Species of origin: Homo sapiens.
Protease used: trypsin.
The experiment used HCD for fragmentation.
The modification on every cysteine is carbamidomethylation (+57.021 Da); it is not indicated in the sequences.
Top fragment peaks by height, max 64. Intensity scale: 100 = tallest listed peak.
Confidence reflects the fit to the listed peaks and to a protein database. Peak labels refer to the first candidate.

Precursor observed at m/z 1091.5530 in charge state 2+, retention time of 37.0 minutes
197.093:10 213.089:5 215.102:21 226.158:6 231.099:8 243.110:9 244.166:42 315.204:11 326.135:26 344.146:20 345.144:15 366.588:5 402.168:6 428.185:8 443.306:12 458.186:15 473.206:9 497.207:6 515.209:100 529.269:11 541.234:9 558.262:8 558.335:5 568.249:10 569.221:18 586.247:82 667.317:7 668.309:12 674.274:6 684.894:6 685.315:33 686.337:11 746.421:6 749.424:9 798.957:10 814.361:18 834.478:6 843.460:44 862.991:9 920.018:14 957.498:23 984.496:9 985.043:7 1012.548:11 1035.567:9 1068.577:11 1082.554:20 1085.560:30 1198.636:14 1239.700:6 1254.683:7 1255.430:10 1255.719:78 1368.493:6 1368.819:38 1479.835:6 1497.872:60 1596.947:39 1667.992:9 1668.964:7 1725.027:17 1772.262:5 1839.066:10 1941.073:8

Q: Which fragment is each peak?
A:
- 197.093: b2-H2O
- 213.089: int TE-H2O
- 215.102: b2
- 226.158: y2-H2O
- 231.099: int TE
- 243.110: int QN
- 244.166: y2
- 315.204: y3
- 326.135: b3-H2O
- 344.146: b3
- 443.306: y4
- 458.186: b4
- 497.207: b5-H2O
- 515.209: b5
- 558.335: y5
- 569.221: b6-NH3
- 586.247: b6
- 667.317: b7-H2O
- 685.315: b7
- 814.361: b8
- 843.460: y8
- 957.498: y9
- 984.496: y19^2
- 1082.554: parent-H2O^2
- 1085.560: y10
- 1198.636: y11

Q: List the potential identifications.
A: [Acetyl]-ATENGAVELGIQNPSTDKAPK (0.99)